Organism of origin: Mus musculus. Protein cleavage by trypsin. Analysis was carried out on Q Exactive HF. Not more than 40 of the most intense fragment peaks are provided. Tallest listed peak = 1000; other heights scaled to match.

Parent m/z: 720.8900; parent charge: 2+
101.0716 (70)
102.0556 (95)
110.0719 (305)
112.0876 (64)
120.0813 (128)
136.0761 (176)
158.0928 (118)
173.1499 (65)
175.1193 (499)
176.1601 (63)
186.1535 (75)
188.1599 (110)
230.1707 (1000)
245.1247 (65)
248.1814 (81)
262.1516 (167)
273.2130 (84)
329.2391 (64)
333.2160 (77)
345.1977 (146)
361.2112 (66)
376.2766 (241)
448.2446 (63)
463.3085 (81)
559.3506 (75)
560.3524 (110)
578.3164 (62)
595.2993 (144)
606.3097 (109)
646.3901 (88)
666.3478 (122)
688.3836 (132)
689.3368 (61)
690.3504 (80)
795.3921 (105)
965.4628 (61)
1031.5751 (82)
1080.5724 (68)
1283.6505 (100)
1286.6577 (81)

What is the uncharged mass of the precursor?
Multiplying (m/z − 1.00728) by 2 gives a neutral mass of 1439.765 Da.

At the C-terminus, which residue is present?
R (arginine).

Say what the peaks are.
175.1193 → y1
559.3506 → y5
646.3901 → y6
1080.5724 → y10
361.2112 → b1
448.2446 → b2
666.3478 → b4
795.3921 → b5
158.0928 → y1-NH3
965.4628 → b7-H2O
333.2160 → a1
102.0556 → imm. E
112.0876 → imm. R-NH3
120.0813 → imm. F
230.1707 → whole tag

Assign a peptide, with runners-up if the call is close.
[TMT6plex]-MSFAESTAVLR [99%]

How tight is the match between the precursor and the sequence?
Taking 720.8895 as the calculated m/z, the error equals +0.6 ppm.

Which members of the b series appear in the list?
b1, b2, b4 and b5.

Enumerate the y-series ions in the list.
y1, y5, y6 and y10.